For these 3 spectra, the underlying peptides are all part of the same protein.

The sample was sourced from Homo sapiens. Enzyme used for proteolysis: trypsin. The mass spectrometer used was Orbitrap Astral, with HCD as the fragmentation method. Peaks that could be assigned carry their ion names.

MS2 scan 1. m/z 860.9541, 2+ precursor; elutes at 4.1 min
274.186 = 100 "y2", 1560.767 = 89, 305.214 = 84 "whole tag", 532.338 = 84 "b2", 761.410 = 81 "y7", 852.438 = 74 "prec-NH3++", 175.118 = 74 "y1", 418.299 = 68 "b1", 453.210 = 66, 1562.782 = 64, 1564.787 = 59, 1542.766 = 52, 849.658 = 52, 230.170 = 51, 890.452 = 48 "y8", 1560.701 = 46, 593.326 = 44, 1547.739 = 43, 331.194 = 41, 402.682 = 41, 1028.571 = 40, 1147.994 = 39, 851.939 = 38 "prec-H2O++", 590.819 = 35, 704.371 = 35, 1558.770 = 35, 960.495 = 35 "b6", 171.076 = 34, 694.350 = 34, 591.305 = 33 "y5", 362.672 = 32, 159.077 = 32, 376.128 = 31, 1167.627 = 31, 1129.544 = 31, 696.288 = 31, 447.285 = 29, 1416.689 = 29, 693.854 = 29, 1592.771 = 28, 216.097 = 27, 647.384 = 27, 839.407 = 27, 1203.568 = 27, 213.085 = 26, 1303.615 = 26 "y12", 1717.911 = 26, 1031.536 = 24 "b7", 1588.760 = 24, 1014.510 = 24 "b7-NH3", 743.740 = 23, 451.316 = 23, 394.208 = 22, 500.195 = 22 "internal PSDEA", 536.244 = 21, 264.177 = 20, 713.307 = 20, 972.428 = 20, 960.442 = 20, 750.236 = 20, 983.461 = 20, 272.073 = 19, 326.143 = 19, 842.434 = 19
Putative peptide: [+304.2071]-INPSDEAVSTEVR
Probability correct: 99%
Other contenders: none

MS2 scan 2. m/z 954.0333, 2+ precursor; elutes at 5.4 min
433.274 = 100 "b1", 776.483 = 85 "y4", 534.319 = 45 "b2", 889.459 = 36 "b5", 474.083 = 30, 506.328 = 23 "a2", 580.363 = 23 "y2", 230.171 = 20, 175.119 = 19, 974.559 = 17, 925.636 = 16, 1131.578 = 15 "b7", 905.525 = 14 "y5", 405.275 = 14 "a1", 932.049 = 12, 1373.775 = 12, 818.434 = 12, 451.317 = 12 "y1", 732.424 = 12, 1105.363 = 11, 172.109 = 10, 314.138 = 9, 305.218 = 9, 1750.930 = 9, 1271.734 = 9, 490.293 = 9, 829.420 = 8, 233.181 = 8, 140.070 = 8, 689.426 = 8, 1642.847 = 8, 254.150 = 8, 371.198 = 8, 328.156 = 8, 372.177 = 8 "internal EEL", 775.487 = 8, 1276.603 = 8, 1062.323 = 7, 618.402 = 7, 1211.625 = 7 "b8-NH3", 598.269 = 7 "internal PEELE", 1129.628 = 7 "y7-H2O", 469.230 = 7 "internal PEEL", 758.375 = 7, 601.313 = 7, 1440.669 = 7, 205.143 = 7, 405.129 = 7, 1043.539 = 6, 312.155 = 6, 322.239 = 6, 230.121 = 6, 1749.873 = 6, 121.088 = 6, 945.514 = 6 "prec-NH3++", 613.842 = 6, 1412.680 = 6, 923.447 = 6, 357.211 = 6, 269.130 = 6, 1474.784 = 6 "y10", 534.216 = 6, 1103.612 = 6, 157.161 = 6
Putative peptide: [+304.2071]-QTPEELEPVEK[+304.2071]
Probability correct: 99%
Other contenders: none

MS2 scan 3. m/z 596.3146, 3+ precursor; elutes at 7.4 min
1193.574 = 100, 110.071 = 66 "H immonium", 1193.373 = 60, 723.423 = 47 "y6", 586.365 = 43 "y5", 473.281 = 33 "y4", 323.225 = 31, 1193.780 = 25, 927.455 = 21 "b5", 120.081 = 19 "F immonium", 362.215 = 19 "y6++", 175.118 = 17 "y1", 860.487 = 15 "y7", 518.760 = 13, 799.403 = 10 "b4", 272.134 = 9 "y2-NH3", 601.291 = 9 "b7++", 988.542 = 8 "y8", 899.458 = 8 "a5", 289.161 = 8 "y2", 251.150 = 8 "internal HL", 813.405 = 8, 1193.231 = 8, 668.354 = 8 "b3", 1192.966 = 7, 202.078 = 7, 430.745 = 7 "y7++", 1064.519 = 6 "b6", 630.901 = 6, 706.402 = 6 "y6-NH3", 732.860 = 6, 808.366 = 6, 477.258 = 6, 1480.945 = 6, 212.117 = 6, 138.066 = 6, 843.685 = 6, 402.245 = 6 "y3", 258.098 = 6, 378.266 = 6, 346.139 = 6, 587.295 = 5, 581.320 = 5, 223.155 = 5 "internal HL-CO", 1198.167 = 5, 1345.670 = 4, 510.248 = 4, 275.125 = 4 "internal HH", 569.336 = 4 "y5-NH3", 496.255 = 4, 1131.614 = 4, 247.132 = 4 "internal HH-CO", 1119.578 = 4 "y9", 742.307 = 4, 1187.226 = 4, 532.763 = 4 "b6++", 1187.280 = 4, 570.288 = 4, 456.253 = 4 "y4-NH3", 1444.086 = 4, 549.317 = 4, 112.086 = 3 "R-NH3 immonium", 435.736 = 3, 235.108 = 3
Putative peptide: [+304.2071]-FDTMQHHLALNR
Probability correct: 99%
Other contenders: none

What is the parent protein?
Microtubule-associated protein 1B (MAP1B, P46821).